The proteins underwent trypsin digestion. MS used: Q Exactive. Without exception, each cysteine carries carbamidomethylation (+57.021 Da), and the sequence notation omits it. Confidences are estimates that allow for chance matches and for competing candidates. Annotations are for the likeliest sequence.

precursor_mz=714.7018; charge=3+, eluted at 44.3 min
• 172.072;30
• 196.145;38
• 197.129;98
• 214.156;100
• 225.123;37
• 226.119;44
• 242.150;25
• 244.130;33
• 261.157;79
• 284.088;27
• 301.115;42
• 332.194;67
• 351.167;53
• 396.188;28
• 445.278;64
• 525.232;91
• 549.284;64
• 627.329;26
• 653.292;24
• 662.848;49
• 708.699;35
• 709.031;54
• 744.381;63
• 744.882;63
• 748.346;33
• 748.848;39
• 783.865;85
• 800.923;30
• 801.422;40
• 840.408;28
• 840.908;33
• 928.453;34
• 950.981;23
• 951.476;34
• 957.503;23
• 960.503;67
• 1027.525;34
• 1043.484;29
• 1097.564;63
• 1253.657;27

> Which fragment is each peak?
214.156 -> a2, 525.232 -> b5-NH3, 783.865 -> b15-H2O²⁺, 261.157 -> y2, 960.503 -> y9, 332.194 -> y3, 549.284 -> y10²⁺, 445.278 -> y4, 744.882 -> y14²⁺ isotope, 744.381 -> y14²⁺, 1097.564 -> y10, 709.031 -> precursor-NH3³⁺, 662.848 -> y13²⁺, 301.115 -> int. GNE, 801.422 -> y15²⁺ isotope, 748.848 -> b14-H2O²⁺ isotope, 225.123 -> b2-NH3, 708.699 -> precursor-H2O³⁺, 1027.525 -> b10-H2O, 951.476 -> y18²⁺ isotope, 928.453 -> b9-H2O, 244.130 -> y2-NH3, 748.346 -> b14-H2O²⁺, 840.908 -> b16-H2O²⁺ isotope, 800.923 -> y15²⁺, 172.072 -> int. GN, 396.188 -> b4-NH3, 840.408 -> b16-H2O²⁺, 1253.657 -> y12, 627.329 -> y12²⁺, 242.150 -> b2, 950.981 -> y18²⁺

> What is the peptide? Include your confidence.
- QLGNELYAGVHSDEAILANK (99%)

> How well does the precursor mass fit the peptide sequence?
Calc. m/z 714.6990, error +3.9 ppm.